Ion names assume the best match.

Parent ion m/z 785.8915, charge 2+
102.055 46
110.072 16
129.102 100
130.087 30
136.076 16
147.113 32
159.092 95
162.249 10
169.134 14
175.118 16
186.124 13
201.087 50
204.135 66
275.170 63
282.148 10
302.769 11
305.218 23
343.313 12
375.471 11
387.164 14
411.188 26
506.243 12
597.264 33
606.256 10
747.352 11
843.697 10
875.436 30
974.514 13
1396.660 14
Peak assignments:
- 102.055: immonium E
- 129.102: y1-H2O
- 130.087: y1-NH3
- 147.113: y1
- 159.092: immonium W
- 186.124: y2-H2O
- 201.087: internal-AE
- 204.135: y2
- 275.170: y3
- 282.148: b3
- 387.164: internal-AEW
- 411.188: b4
- 597.264: b5
- 747.352: y7
- 875.436: y8
- 974.514: y9
Top candidate: (-17.03)-QVAEWVKEDVEAGK
Estimated probability: 0.99
Runners-up: none
Elemental formula: C70H107N17O24; Precursor error: +0.6 ppm; Explained intensity: 78%; Backbone bonds with an ion: 8 of 13; Measured neutral mass: 1569.768 Da; Order not shown by the fragments: Q1-A3, E8-E11

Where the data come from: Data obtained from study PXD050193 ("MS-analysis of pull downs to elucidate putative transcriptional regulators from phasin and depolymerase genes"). Biological source: Cupriavidus necator H16. The sample: strain: Re2058/pCB113 (derived from H16); material: promoter pull-down eluate from crude protein extract; medium: mineral salts medium with canola oil and urea; treatment: promoter DNA pull-down. The protease used was trypsin. The experiment used Q Exactive HF as its mass spectrometer. Fragments with a clear isotope pattern were recalculated as singly charged ions.